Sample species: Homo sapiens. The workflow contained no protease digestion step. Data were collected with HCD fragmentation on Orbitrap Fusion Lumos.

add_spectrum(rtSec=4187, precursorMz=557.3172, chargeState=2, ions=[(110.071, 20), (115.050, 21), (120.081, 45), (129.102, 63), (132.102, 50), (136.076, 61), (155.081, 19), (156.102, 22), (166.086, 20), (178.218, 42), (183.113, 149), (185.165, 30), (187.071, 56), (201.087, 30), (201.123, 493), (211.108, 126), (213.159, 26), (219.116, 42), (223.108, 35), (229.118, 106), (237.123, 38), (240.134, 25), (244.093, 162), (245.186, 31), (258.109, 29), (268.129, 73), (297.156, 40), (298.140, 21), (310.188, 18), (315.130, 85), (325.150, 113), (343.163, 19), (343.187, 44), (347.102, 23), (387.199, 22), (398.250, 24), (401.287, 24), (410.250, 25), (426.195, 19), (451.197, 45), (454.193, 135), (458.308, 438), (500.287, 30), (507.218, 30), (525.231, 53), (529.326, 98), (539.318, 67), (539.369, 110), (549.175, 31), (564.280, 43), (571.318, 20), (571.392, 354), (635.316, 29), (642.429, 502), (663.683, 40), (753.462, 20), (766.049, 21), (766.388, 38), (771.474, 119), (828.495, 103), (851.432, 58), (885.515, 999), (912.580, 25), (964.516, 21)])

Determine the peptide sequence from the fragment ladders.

The precursor has m/z 557.3172 and charge 2+, which gives a neutral mass of 1112.620 Da.

For the y series, read from the C-terminus and start from water plus a proton (19.018):
y1 132.102: +113.084 = L/I
y2 245.186: +113.084 = L/I
y3 401.287: +156.101 = R
y4 458.308: +57.021 = G
y5 571.392: +113.084 = L/I
y6 642.429: +71.037 = A
y7 771.474: +129.045 = E
y8 828.495: +57.021 = G
y9 885.515: +57.020 = G
Going from the last y ion to the whole peptide (MH+): 228.11 = perhaps D + L/I, or E + V, or M + P (order unknown)

Reading the b ions from the N-terminus, with a proton (1.007) as the start:
b2 229.118: +228.111 = perhaps D + L/I, or E + V, or M + P (order unknown)
b 343.163: +114.045 = tentatively N, or G + G

These steps get as far as [228.111]GGEALGRLL, leaving the gaps open. Read L as L or I.

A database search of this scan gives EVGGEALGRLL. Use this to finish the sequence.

EV weighs 228.111, for the gap of 228.111.
Peptide mass: 1112.619 Da (calculated).

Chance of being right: 99%
Peaks accounted for: int. GG (115.05), y1 (132.10), int. GE (187.07), int. EA (201.09), a2 (201.12), b2-H2O (211.11), b2 (229.12), int. GGE (244.09), y2 (245.19), int. GEA (258.11), b3-H2O (268.13), int. GGEA (315.13), b4-H2O (325.15), b4 (343.16), int. ALGR (398.25), y3 (401.29), b5-H2O (454.19), y4 (458.31), b6-H2O (525.23), y5 (571.39), y6 (642.43), y7-H2O (753.46), y7 (771.47), y8 (828.50), b9-H2O (851.43), y9 (885.52), b10-H2O (964.52)